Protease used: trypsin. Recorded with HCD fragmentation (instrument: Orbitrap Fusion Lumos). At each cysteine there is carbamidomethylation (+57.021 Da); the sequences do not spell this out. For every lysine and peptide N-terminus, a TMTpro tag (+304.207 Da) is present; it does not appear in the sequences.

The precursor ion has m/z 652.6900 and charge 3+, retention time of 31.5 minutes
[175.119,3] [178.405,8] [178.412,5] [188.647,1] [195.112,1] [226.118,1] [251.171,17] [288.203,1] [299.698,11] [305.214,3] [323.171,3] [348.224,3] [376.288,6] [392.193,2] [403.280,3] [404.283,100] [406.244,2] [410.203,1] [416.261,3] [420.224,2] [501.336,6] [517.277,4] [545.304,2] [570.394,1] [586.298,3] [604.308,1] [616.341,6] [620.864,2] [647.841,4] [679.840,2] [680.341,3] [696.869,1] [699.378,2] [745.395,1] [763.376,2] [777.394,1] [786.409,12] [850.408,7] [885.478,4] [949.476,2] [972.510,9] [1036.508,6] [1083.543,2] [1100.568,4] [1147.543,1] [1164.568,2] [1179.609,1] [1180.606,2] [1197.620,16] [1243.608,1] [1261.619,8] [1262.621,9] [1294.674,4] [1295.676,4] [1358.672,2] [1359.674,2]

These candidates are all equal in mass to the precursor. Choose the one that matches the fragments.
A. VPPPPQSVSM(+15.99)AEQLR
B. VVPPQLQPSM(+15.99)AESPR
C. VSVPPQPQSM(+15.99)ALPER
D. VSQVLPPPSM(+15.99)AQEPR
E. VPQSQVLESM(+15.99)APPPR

Answer: A, VPPPPQSVSM(+15.99)AEQLR.

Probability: 0.99
Fragment matches: b1 = 404.283, y11-CH4SO = 1197.620, y7-CH4SO = 786.409, y9-CH4SO = 972.510, y11 M+1 = 1262.621, y11 = 1261.619, y7 = 850.408, b2 = 501.336, a1 = 376.288, y9 = 1036.508, y5 = 616.341, int. PPPPQ = 517.277, y12-CH4SO M+1 = 1295.676, y12-CH4SO = 1294.674, y10-CH4SO = 1100.568, y12-CH4SO++ = 647.841, y8-CH4SO = 885.478, y1 = 175.119, y12++ M+1 = 680.341, y3 = 416.261, int. PPQ = 323.171, whole tag = 305.214, y12++ = 679.840, y6-CH4SO = 699.378, y4 = 545.304, y10 = 1164.568, y8 = 949.476, y12 M+1 = 1359.674, int. PPPQ = 420.224, y6 = 763.376, y12 = 1358.672, int. PPPPQS = 604.308, a3 = 570.394, y2 = 288.203, int. PQ = 226.118, int. PP = 195.112, y10-NH3 = 1147.543, y11-H2O = 1243.608, int. PPQS = 410.203